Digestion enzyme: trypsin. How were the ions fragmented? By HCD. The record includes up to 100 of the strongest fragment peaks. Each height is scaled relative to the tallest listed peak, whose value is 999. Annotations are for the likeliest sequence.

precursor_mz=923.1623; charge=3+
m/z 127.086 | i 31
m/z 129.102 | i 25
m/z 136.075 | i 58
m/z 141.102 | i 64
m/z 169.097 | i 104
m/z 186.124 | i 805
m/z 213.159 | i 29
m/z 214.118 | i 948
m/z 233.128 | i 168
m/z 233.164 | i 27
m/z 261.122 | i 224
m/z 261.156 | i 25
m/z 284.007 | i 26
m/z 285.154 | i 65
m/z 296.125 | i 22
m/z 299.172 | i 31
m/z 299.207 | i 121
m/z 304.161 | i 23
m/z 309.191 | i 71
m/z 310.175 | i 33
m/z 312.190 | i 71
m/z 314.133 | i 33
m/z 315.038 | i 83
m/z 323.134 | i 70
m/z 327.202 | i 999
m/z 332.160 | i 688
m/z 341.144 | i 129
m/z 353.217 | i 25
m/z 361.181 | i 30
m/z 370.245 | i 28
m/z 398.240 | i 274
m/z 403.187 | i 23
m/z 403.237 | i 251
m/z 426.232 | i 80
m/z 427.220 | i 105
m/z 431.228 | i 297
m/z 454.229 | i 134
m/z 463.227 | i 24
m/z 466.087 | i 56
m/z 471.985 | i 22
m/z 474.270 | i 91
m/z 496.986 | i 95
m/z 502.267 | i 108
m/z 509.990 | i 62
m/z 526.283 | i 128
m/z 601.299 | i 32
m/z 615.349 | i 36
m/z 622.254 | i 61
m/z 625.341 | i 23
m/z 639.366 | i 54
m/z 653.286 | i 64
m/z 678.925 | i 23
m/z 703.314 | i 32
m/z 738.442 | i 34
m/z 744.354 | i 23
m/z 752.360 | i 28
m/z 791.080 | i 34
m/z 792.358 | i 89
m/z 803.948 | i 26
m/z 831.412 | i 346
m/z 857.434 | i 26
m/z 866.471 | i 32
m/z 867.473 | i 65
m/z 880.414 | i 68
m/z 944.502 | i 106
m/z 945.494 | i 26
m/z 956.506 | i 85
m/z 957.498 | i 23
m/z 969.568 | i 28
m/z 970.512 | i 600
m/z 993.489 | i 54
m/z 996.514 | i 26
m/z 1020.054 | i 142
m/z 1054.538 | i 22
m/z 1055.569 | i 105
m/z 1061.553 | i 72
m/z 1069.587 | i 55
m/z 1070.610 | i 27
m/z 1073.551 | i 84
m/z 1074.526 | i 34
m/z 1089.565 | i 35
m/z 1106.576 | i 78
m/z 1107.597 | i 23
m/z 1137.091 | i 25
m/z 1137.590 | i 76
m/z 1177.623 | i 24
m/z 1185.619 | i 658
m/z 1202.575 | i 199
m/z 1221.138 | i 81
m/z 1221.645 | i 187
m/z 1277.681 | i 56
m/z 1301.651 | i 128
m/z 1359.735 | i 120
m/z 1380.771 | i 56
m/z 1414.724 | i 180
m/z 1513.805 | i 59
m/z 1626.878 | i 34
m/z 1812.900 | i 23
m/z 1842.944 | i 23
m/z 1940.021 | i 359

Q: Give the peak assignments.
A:
y4+	463.227
y7+	831.412
y8+	944.502
y9+	1073.551
y10+	1202.575
y11+	1301.651
y12+	1414.724
y13+	1513.805
y14+	1626.878
y16+	1842.944
y17+	1940.021
y17++	970.512
y18++	1020.054
y19++	1055.569
y20++	1137.091
y21++	1185.619
y22++	1221.138
y23++	1277.681
b2+	214.118
b3+	327.202
b4+	398.240
y1-H2O+	129.102
b3-H2O+	309.191
b3-NH3+	310.175
a2+	186.124
a3+	299.207
a4+	370.245
AP-CO internal	141.102
AP internal	169.097
VL internal	213.159
PY-CO internal	233.128
PY internal	261.122
PSE-H2O internal	296.125
PSE internal	314.133
APY internal	332.160
PSEL internal	427.220
PYAV internal	431.228
PSELV internal	526.283
PSELVL internal	639.366
Y immonium	136.075
y22++ M+1	1221.645

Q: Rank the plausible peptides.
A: NVLAPYAVPSELVLVEEIPRN[+0.9840]QMGK
Conf.: 90%
Alternative assignments: NVLAPYAVPSELVLVEEIPRNQ[+0.9840]MGK, probability 10%

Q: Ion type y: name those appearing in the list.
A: y4, y7, y8, y9, y10, y11, y12, y13, y14, y16, y17, y18, y19, y20, y21, y22 and y23.

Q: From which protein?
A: Malonate--CoA ligase ACSF3, mitochondrial (ACSF3, Q4G176), residues 539 to 563.

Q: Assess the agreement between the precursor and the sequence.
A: Compared with the calculated m/z (923.1615), the error amounts to +0.9 ppm.

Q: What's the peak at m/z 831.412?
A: Peak at m/z 831.412, assigned y7+: the last 7 residues (PRNQMGK), charge 1+.